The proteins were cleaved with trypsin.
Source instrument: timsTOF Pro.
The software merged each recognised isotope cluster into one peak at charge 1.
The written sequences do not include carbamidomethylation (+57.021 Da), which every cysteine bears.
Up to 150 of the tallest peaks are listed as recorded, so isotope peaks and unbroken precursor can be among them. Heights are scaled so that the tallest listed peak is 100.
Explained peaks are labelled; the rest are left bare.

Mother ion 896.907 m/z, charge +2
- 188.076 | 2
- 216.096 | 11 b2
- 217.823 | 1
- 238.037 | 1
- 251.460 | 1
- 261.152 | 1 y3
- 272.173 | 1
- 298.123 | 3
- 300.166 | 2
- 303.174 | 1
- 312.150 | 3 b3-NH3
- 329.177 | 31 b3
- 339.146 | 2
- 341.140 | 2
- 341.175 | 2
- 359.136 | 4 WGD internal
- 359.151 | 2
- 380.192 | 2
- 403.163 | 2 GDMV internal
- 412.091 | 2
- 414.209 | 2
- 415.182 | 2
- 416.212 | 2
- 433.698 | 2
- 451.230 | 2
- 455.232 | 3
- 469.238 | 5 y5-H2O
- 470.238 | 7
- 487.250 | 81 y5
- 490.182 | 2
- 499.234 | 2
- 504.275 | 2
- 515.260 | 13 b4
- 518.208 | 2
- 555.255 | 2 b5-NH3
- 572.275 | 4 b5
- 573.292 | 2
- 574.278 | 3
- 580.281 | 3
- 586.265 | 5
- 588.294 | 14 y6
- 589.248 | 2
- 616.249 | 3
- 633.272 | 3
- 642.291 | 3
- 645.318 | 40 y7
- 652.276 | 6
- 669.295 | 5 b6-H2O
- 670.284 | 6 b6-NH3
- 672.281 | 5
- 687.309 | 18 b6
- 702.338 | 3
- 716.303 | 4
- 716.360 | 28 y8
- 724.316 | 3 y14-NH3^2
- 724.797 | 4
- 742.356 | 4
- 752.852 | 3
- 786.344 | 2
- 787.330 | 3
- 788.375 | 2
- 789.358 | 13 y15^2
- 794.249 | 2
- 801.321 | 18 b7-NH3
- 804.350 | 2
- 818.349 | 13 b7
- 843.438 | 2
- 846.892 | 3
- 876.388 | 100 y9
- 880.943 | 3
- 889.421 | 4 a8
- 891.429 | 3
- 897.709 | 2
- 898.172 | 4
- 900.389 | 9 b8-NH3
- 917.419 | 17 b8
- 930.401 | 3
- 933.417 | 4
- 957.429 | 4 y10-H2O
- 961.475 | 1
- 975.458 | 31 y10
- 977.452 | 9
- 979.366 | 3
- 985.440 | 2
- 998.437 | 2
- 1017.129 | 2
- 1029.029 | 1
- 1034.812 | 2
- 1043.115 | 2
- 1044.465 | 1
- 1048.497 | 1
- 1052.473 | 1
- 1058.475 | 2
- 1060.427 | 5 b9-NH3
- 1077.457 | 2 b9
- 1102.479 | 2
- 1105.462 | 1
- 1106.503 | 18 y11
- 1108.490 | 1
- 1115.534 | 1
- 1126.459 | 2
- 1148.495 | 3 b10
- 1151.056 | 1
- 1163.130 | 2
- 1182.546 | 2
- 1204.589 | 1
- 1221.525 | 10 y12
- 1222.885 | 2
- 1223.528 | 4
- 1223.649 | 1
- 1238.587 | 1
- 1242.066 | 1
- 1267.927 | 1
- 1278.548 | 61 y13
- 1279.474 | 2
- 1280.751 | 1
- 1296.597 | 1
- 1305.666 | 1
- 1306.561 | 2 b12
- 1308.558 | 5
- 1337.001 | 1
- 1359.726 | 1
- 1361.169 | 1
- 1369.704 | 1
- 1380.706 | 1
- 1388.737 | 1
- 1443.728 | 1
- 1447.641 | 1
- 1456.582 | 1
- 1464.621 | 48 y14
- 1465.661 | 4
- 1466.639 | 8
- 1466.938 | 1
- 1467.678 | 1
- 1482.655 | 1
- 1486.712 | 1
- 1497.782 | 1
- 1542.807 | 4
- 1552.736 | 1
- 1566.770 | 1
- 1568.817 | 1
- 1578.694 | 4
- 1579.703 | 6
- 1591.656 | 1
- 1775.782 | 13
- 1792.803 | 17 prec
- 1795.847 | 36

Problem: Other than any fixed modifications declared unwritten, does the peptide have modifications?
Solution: None.

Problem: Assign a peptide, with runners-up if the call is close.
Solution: TNIWGDMVCAGTPEGGK
Confidence: high, 99%

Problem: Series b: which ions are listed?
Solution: b2, b3, b4, b5, b6, b7, b8, b9, b10 and b12.